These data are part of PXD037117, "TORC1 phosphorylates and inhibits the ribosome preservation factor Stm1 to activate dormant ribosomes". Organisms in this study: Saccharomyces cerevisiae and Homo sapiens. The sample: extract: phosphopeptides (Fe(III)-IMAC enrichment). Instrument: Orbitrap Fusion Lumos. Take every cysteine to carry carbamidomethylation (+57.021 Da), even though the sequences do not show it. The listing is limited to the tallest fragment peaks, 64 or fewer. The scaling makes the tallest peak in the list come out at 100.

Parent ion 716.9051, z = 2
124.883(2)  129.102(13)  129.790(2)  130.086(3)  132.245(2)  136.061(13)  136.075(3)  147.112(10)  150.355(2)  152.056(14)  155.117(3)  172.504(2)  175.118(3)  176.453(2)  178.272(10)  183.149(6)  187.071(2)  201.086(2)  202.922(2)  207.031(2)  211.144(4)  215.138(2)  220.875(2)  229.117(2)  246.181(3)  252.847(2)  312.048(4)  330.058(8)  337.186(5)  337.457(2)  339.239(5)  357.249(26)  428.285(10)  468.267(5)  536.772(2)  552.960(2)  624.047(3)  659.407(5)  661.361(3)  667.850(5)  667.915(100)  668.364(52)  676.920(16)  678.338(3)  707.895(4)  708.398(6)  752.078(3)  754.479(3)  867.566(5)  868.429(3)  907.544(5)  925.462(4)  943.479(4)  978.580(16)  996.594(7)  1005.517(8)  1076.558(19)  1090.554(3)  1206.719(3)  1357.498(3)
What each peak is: nothing assigned
Call: unidentified